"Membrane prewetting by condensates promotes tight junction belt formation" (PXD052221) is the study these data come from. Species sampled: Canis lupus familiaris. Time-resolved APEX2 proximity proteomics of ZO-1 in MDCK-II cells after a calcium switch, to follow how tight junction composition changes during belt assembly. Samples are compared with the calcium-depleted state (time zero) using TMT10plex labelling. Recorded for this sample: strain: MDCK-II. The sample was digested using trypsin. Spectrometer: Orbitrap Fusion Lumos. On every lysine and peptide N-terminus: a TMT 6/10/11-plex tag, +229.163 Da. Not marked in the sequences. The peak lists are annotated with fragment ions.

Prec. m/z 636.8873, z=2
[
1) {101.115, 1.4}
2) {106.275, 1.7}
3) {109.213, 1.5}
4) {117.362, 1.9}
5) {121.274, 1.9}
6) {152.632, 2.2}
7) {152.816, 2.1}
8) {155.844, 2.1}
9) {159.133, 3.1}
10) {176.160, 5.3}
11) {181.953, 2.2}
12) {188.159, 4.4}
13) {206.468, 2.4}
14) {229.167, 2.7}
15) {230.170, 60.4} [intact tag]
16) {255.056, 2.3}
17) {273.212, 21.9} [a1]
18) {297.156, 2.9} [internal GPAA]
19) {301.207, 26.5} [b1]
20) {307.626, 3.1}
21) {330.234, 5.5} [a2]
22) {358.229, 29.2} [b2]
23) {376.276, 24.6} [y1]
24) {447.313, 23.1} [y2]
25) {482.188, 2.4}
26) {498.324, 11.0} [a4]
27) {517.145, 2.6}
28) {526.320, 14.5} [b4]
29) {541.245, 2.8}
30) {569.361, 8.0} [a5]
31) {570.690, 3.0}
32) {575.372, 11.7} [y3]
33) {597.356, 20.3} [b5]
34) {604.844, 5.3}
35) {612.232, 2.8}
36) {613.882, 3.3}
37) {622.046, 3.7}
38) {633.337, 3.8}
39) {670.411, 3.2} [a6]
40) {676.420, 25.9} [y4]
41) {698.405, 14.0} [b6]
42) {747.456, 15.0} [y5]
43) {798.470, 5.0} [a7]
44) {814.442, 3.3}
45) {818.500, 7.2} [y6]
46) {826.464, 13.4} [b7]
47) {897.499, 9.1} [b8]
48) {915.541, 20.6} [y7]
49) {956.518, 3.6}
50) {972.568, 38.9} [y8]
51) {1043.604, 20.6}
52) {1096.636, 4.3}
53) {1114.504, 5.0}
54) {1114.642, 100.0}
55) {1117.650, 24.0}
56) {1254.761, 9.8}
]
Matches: {"AGPAATQAK": "firm, 99%"}
Molecular formula: C50[13C]8H99N13[15N]2O16 | Share of listed intensity explained: 63% | Observed mass: 1271.760 Da